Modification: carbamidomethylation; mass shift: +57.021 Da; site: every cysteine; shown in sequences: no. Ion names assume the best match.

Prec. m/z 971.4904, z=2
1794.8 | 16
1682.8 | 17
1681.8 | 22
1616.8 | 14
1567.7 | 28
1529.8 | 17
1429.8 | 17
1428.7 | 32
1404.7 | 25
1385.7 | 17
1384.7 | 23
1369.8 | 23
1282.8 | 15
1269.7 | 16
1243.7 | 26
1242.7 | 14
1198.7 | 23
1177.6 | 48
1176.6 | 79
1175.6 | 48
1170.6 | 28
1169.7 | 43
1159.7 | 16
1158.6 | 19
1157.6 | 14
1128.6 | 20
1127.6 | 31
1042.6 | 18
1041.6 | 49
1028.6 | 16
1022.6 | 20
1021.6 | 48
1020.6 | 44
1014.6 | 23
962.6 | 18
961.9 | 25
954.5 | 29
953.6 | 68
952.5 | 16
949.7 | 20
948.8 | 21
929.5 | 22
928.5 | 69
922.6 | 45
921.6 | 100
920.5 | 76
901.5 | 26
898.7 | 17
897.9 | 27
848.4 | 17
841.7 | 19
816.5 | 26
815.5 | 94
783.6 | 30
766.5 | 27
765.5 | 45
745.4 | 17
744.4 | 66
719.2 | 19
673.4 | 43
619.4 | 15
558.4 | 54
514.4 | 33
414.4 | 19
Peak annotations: y9 (815.5); y10 (928.5); y8 (744.4); y6 (558.4); y11 (1041.6); y15++ (765.5); y12 (1169.7); y7 (673.4); b10 (1127.6); y12 isotope (1170.6); b8 (901.5); y9 isotope (816.5); b11 (1198.7); y14 (1369.8); b9 (1014.6); b13 (1384.7); y10 isotope (929.5); b10 isotope (1128.6); y4 (414.4); parent-H2O++ (962.6); y11 isotope (1042.6); y15 (1529.8); b13 isotope (1385.7); b12 (1269.7); y13 (1282.8); y16 (1616.8)
Putative IDs:
- VPESCSLQLLAADGSPAAR, firm
Theoretical neutral mass: 1940.9626 Da; Intensity explained: 42%; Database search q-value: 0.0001; Stretches of unproven order: V1-E3, G14-S15, P16-R19

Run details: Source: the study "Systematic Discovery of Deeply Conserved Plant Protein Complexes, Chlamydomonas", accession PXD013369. Source organism: Chlamydomonas reinhardtii. Experimental condition: run type: fraction series; material: whole cells; fraction: 50. Protein cleavage by trypsin. Fragmentation method: CID. Fragment m/z values are accurate only to about 0.5.